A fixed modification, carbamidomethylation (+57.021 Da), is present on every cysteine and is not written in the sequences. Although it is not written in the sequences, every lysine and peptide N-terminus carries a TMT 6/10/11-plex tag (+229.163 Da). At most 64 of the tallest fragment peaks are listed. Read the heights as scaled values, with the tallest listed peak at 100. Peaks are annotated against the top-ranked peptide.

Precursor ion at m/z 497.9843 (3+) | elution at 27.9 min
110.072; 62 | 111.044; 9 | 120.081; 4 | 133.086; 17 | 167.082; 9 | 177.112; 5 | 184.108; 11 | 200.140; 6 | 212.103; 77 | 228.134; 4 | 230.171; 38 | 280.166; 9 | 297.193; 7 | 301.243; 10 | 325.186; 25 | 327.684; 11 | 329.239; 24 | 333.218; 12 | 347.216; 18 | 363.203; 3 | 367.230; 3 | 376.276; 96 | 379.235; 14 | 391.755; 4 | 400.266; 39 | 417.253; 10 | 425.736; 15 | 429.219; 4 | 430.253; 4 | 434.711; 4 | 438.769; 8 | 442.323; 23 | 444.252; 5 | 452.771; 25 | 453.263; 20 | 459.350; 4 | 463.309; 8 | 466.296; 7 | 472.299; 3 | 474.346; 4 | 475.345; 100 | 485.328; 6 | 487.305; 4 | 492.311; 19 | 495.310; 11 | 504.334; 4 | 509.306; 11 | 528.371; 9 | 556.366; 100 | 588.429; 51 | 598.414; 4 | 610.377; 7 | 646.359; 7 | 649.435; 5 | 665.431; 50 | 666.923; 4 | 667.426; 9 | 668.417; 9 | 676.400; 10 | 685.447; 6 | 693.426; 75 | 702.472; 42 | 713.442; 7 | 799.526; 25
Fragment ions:
376.276  y1
475.345  y2
588.429  y3
702.472  y4
799.526  y5
400.266  y5 2+
329.239  b1
442.323  b2
556.366  b3
693.426  b4
347.216  b4 2+
509.306  b7 2+
685.447  y4-NH3
391.755  y5-NH3 2+
676.400  b4-NH3
444.252  b6-NH3 2+
301.243  a1
528.371  a3
665.431  a4
492.311  precursor-NH3 3+
184.108  internal PN-CO
200.140  internal LN-CO
212.103  internal PN
228.134  internal LN
325.186  internal PNI
110.072  imm(H)
230.171  intact tag
Candidate: VLNHPNIVK
Estimated confidence: confident, 99%
Calculated mass: 1490.9339 Da; Precursor mass error: -1.9 ppm; Bond coverage: 8 of 8; Source protein: Serine/threonine-protein kinase MARK2 (Mark2, Q05512); Protein's organism: Mus musculus; Precursor neutral mass: 1490.931 Da; Order taken from the database: none

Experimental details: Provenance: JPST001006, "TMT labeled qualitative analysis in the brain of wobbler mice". The analysed material came from Mus musculus. Recorded for this sample: material: brain; tmt mix: wobbler and wild type; fraction: 5. enzyme=trypsin. Instrument used: Q Exactive.